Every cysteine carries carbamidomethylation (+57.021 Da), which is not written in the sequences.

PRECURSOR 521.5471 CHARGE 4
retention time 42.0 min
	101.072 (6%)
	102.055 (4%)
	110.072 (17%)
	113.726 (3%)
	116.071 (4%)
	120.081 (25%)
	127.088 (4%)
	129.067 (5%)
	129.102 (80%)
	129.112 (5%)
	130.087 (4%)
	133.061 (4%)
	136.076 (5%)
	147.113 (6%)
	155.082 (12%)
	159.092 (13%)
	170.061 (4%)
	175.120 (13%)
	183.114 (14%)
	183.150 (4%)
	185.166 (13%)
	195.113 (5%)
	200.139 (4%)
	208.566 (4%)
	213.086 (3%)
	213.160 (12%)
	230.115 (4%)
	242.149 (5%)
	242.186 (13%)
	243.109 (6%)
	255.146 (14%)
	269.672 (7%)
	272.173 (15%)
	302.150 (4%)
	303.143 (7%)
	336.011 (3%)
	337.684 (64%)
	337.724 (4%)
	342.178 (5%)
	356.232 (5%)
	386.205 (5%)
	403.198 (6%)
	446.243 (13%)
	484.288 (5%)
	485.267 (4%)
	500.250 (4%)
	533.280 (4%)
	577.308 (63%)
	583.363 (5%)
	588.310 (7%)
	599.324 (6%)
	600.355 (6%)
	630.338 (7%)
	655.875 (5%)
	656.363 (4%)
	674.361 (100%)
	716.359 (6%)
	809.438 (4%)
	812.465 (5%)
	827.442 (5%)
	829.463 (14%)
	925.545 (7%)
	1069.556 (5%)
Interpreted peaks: 175.120 -> y(1) +R, 272.173 -> y(2) +P, 577.308 -> y(5) +GFT, 674.361 -> y(6) +P, 337.684 -> y(6) 2+, 242.186 -> b(2) +LK, 356.232 -> b(3) +N, 484.288 -> b(4) +Q, 583.363 -> b(5) +V, 812.465 -> b(7) +TQ, 925.545 -> b(8) +L, 655.875 -> b(11) 2+ +KEQ, 255.146 -> y(2)-NH3, 656.363 -> y(6)-H2O, 127.088 -> internal PG-CO, 155.082 -> internal PG, 230.115 -> internal TQ, 242.149 -> internal QL, 243.109 -> internal NQ, 302.150 -> internal PGF, 342.178 -> internal NQV, 386.205 -> internal KEQ, 403.198 -> internal PGFT, 500.250 -> internal PGFTP, 101.072 -> Q immonium, 102.055 -> E immonium, 120.081 -> F immonium, 129.112 -> R immonium
Best candidate: LKNQVTQLKEQVPGFTPR, probability 0.99
Error: +0.3 ppm
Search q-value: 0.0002
Source protein: C-1-tetrahydrofolate synthase, cytoplasmic (MTHFD1, P11586)
Taxon: Homo sapiens
Order not fixed by the main ion series: L1-K2, T6-Q7, K9-Q11, G14-T16

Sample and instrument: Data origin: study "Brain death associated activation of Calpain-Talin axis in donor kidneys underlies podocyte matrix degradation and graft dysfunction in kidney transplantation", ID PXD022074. The specimen is from Homo sapiens. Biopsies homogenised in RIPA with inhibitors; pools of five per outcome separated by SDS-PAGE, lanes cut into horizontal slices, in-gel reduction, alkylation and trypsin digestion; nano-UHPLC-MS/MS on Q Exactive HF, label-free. Recorded for this sample: run type: fraction series; material: kidney cortex biopsy, pooled; fraction: gel slice 07. Digestion protease: trypsin. Data acquired on Q Exactive HF.